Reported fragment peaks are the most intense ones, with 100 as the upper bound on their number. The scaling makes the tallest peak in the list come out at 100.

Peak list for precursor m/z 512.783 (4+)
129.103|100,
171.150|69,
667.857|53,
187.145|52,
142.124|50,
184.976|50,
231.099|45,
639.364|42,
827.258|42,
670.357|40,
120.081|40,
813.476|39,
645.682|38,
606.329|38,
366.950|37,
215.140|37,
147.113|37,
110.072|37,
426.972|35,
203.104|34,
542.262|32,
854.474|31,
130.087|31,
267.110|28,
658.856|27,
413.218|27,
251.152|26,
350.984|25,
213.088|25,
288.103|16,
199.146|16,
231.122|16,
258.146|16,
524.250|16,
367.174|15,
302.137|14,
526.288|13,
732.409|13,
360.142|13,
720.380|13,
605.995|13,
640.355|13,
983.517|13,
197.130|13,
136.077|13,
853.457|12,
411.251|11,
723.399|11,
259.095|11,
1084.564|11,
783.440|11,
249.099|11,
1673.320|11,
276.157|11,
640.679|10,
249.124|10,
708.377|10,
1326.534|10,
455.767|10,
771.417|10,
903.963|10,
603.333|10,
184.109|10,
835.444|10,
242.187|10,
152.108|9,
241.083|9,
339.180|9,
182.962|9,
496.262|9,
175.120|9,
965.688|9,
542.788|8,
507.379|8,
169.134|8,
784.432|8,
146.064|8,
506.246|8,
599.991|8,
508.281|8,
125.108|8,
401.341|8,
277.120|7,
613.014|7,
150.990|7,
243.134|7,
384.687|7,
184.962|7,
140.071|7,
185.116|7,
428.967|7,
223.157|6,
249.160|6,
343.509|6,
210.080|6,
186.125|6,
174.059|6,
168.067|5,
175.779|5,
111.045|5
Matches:
* LTEELKHLTEALKEHEK (0.99)
PTMs: none
Elemental formula: C90H150N24O30
Monoisotopic mass: 2047.0950 Da
Cleavages seen: 12 of 16
Protein's organism: Homo sapiens
Precursor neutral mass: 2047.103 Da
Order taken from the database: E3-K6, H7-L8
Annotation: y1 at 147.113, y2 at 276.157, y3 at 413.218, y4 at 542.262, y5 at 670.357, y6 at 783.440, y7 at 854.474, y8 at 983.517, y9 at 1084.564, y9 2+ at 542.788, y11 2+ at 667.857, y16 3+ at 645.682, b2 at 215.140, y1-H2O at 129.103, y1-NH3 at 130.087, y2-H2O at 258.146, y4-H2O at 524.250, y11-H2O 2+ at 658.856, y12-NH3 2+ at 723.399, b2-H2O at 197.130, a2 at 187.145, precursor-H2O 4+ at 508.281, int TEA at 302.137, int TEE at 360.142, imm. H at 110.072

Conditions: The analysed material came from Homo sapiens. The digestion used trypsin. Fragmentation method: HCD.